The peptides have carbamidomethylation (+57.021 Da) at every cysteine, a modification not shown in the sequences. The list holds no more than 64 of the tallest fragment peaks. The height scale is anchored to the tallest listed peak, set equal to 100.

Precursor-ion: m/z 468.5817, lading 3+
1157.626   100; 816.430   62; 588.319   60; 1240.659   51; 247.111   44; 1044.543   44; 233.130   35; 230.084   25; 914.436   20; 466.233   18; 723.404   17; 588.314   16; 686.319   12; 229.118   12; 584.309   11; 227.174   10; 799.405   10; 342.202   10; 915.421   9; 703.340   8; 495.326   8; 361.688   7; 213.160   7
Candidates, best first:
* VM[Oxidation]IIDLDAERGR (confident, 99%)
Chemical formula: C58H102N18O20S; Monoisotopic mass: 1402.7238 Da; Bonds covered: 6 of 11
Labelled peaks: 227.174 internal-II, 229.118 internal-ID, 247.111 b2, 342.202 internal-IID, 466.233 y8^2, 588.314 b5, 588.319 y5, 686.319 y6-17, 703.340 y6, 799.405 y7-17, 816.430 b7, 914.436 y8-17, 1044.543 y9, 1157.626 y10, 1240.659 y11-64

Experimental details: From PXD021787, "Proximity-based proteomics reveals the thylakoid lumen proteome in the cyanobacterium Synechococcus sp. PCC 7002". Species listed for the study: Synechococcus sp. and Picosynechococcus sp. PCC 7002. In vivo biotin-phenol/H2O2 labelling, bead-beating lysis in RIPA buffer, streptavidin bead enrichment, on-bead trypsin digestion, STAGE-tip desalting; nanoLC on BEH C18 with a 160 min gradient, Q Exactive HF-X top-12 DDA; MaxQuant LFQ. Conditions of this sample: strain: PCC 7002; material: cells; medium: A+ medium, 37 °C, continuous light; treatment: biotin-phenol 2.5 mM 30 min then H2O2 10 mM 1 min (APEX2 labelling); extract: streptavidin enrichment of biotinylated proteins, on-bead trypsin digest. enzyme=trypsin. Recorded on Q Exactive HF-X. The software merged each recognised isotope cluster into one peak at charge 1.